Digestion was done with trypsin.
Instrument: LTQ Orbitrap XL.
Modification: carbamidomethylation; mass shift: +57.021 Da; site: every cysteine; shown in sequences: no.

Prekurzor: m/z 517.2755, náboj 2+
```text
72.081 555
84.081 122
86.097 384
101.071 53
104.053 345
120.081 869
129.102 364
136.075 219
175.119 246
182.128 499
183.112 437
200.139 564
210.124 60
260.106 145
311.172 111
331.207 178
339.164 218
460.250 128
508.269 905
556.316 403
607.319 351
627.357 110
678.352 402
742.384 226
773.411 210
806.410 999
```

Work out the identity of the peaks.
175.12 y1 +R
331.21 y3 +GV
460.25 y4 +E
607.32 y5 +F
678.35 y6 +A
806.41 y8 +GA
210.12 b2-H2O
339.16 b4-NH3
101.07 a1
200.14 a2
508.27 precursor-H2O 2+
72.08 V immonium
120.08 F immonium

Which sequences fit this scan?
QVGAAFEGVR [99%]

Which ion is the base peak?
The peak at m/z 806.410 is y8: the last 8 residues (GAAFEGVR), charge 1+.

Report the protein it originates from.
Bifunctional glutamine synthetase adenylyltransferase/adenylyl-removing enzyme (glnE, Q88QZ4), residues 818 to 827.

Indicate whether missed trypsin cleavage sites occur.
No missed cleavages.